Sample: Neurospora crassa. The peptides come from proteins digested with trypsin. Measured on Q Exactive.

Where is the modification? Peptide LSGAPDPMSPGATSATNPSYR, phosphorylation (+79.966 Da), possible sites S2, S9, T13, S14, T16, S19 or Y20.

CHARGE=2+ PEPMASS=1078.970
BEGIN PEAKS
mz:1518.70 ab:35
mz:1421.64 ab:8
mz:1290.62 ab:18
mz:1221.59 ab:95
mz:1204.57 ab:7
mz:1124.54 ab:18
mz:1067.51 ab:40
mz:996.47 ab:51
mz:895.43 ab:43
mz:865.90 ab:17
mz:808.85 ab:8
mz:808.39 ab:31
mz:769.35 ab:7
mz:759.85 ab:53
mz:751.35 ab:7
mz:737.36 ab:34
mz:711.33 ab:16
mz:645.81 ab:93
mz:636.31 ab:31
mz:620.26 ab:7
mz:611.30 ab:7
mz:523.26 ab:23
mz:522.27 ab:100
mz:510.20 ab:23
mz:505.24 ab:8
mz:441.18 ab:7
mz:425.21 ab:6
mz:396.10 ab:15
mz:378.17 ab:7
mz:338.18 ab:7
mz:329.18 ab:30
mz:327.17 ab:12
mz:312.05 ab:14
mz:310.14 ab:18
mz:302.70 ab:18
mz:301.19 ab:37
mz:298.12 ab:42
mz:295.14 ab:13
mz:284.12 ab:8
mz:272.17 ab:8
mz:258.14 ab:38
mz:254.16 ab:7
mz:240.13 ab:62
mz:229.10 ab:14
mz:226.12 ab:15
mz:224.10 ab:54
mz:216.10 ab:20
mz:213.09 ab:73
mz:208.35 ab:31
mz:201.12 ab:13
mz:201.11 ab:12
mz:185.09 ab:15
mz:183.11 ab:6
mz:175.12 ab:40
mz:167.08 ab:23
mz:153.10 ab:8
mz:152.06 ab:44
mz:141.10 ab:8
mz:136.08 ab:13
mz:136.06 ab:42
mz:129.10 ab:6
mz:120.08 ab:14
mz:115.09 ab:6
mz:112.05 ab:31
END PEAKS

It is S9, and not T13, that fits y9 at 996.47, y10 at 1067.51 and y12 at 1221.59. The ion evidence from y8 at 895.43, y9 at 996.47 and y12 at 1221.59 matches a modified S9 and not a modification on S14. The observation of b2 at 201.12, b3 at 258.14 and b4 at 329.18 is consistent with S9 and inconsistent with S2. Answer: S9 (LSGAPDPMS[+79.9663]PGATSATNPSYR).

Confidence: almost certain, 99%
Peak labels:
mz,ion
136.08,imm Y
167.08,PS-H2O internal
175.12,y1
183.11,b2-H2O
185.09,PS internal
201.11,PM-CO internal
201.12,b2
213.09,PD internal
216.10,TN internal
226.12,GAP internal
229.10,PM internal
240.13,b3-H2O
258.14,b3
284.12,APD internal
301.19,a4
310.14,PDP internal
327.17,PGAT internal
329.18,b4
338.18,y2
396.10,PMS[+79.9663] internal
425.21,y3
505.24,y4-NH3
522.27,y4
523.26,b6-H2O
611.30,y12 2+
636.31,y5
645.81,y13-H3PO4 2+
711.33,y14-H3PO4 2+
737.36,y6
751.35,b8-H2O
759.85,y15-H3PO4 2+
769.35,b8
808.39,y7
808.85,y15 2+
865.90,y17-H3PO4 2+
895.43,y8
996.47,y9
1067.51,y10
1124.54,y11
1204.57,y12-NH3
1221.59,y12
1290.62,y13-H3PO4
1421.64,y14-H3PO4
1518.70,y15-H3PO4